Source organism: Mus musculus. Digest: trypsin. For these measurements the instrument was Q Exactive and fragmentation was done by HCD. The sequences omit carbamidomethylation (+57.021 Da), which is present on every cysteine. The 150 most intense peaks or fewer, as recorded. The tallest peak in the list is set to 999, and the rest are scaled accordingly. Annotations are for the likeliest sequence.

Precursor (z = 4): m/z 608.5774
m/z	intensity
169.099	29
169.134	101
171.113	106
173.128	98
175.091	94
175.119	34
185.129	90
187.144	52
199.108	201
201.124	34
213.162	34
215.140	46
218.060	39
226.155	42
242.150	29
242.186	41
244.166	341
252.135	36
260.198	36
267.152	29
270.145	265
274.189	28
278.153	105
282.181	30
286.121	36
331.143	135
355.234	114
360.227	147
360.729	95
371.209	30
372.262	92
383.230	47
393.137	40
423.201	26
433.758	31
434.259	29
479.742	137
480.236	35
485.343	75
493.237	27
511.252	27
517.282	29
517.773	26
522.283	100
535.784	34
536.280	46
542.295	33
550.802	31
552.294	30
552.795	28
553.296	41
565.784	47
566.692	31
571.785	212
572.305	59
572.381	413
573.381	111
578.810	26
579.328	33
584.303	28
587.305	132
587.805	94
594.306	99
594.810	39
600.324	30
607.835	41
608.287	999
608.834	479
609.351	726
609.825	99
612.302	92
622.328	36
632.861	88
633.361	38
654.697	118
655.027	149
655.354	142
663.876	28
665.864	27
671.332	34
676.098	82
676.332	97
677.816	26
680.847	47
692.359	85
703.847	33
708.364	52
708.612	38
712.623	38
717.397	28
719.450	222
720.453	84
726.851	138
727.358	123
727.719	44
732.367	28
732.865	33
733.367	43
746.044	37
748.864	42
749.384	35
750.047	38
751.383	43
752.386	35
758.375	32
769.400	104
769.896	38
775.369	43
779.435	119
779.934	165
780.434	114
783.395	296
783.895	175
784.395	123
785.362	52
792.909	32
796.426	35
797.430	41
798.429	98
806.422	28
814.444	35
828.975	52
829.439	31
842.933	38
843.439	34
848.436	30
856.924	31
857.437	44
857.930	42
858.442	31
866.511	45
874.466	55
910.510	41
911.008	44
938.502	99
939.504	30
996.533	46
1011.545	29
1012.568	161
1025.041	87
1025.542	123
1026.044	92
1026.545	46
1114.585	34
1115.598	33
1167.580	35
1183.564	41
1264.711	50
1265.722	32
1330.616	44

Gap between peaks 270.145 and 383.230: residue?
The difference is 113.085, which corresponds to leucine or isoleucine (L/I), residue mass 113.084.

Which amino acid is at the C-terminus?
It is lysine (K).

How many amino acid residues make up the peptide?
23 residues.

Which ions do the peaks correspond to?
int. PA (169.099), a2 (171.113), int. SL-CO (173.128), int. AL (185.129), b2 (199.108), int. SL (201.124), y2-H2O (226.155), a3 (242.150), int. LK (242.186), y2 (244.166), b3-H2O (252.135), b3 (270.145), int. PAL (282.181), int. PMG (286.121), y3-NH3 (355.234), y6++ (360.227), y6++ M+1 (360.729), y3 (372.262), b4 (383.230), y7++ (433.758), y7++ M+1 (434.259), y4 (485.343), int. PALGGD (511.252), y5 (572.381), y5 M+1 (573.381), b12++ (584.303), b7 (612.302), y11++ (632.861), y11++ M+1 (633.361), y6 (719.450), y6 M+1 (720.453), b15++ (726.851), b15++ M+1 (727.358), b8 (775.369), y14++ (779.435), y14++ M+1 (779.934), y14++ M+2 (780.434), b16++ (783.395), b16++ M+1 (783.895), b16++ M+2 (784.395), y15++ (828.975), b17++ (856.924), y7 (866.511), y16++ (910.510), y16++ M+1 (911.008), y18++ (996.533), y19++ (1025.041), y19++ M+1 (1025.542), y19++ M+2 (1026.044), y19++ M+3 (1026.545), b12 (1167.580), y11 (1264.711), y11 M+1 (1265.722)

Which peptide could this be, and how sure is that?
TPALGGDYVGVHPMGLFFSLKPK
ID confidence: 99%

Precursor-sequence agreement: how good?
+1.4 ppm, based on a calculated m/z of 608.5765.

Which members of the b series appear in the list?
b2, b3, b4, b7, b8, b12, b15, b16 and b17.

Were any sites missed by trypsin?
Missed sites: 0.